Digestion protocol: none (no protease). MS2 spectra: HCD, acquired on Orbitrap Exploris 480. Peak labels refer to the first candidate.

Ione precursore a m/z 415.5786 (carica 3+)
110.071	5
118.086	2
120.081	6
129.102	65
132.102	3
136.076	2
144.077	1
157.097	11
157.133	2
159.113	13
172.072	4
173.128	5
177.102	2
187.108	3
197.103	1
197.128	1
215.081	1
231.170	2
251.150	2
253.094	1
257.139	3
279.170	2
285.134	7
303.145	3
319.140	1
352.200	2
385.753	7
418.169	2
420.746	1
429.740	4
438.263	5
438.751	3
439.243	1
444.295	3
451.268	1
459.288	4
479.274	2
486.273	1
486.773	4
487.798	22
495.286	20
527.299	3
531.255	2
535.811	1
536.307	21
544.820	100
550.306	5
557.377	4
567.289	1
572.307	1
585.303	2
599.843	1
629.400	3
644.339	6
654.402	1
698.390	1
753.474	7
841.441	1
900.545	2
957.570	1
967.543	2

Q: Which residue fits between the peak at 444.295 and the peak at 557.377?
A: Delta = 113.082; match: leucine or isoleucine (L/I) (residue mass 113.084).

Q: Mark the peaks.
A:
ion	m/z
y1 +V	118.086
y2 +L	231.170
y4 +GR	444.295
y5 +I	557.377
y7++ +GR	385.753
y8++ +F	459.288
y9++ +G	487.798
y10++ +N	544.820
b2 +GV	157.097
y7-NH3	753.474
y8-NH3	900.545
y9-NH3	957.570
y10-NH3++	536.307
a2	129.102
internal-NG-CO	144.077
internal-NG	172.072
internal-NGF	319.140
imm. F	120.081

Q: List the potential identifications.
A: GVNGFGRIGRLV, 99%

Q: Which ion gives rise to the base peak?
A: m/z 544.820 is due to y10++, that is, the last 10 residues (NGFGRIGRLV), charge 2+.